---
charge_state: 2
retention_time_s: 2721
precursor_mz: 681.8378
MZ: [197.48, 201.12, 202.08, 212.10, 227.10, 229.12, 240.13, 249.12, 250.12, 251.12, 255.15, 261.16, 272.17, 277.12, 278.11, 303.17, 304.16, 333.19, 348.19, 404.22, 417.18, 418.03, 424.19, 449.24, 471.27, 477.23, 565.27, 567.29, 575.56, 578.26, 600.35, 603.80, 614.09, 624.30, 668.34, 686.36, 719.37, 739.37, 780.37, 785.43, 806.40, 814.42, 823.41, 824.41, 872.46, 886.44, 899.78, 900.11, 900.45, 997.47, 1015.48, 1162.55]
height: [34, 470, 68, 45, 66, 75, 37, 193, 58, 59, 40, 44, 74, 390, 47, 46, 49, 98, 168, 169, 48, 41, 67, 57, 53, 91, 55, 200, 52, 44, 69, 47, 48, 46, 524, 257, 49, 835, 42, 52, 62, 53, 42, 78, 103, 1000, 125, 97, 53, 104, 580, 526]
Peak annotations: 333.19: y3 | 404.22: y4 | 567.29: y5 | 668.34: y6 | 739.37: y7 | 886.44: y8 | 1015.48: y9 | 1162.55: y10 | 201.12: b2 | 348.19: b3 | 477.23: b4 | 624.30: b5 | 997.47: y9-18 | 449.24: a4 | 249.12: int FE-28 | 261.16: int LF | 277.12: int FE | 424.19: int FEF
Top candidate: SLFEFATYATGR
Est. probability: 0.99
Alternative assignments: nothing close
Formula: C63H91N15O19
Theoretical neutral mass: 1361.6616 Da
Error: -0.4 ppm
Cleavages seen: 8 of 11
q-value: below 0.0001
From protein: Uncharacterized protein (CTHT_0024800, G0S5M5)
Precursor neutral mass: 1361.661 Da
Order taken from the database: S1-L2, T10-R12

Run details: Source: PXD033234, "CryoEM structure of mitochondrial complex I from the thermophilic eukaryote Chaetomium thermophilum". This one is from Thermochaetoides thermophila. Sample conditions: material: purified mitochondrial complex I. The proteins were cleaved with trypsin. Spectra from Orbitrap Fusion Lumos, fragmentation method HCD.